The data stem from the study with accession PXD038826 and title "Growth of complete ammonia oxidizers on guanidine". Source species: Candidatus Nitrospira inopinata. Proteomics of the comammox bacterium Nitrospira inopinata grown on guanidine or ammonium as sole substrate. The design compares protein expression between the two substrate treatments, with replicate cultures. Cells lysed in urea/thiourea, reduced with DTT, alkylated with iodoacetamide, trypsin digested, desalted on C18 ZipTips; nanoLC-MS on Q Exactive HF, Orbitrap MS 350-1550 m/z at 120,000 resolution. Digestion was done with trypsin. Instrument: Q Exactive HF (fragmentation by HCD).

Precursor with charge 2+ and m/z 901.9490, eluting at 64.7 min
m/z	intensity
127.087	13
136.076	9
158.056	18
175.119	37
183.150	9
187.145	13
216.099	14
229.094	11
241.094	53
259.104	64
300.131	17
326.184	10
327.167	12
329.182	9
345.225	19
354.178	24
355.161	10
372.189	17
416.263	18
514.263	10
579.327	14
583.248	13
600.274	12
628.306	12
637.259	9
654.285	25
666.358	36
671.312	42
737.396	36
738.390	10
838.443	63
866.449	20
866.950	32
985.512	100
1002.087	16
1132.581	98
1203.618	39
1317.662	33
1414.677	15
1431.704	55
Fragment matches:
- 136.076: imm(Y)
- 158.056: b1
- 175.119: y1
- 229.094: internal NN
- 241.094: b2-H2O
- 259.104: b2
- 300.131: internal NNA
- 329.182: internal TLN
- 345.225: y3
- 354.178: b3-H2O
- 355.161: b3-NH3
- 372.189: b3
- 416.263: y4
- 579.327: y5
- 583.248: b5-NH3
- 600.274: b5
- 654.285: b6-NH3
- 666.358: y6
- 671.312: b6
- 737.396: y7
- 838.443: y8
- 985.512: y9
- 1132.581: y10
- 1203.618: y11
- 1317.662: y12
- 1414.677: y13-NH3
- 1431.704: y13
Peptide: (+43.01)-NTLNNAFFTASYAGLR
Probability: 80%
Alternative assignments: something unlisted (20%)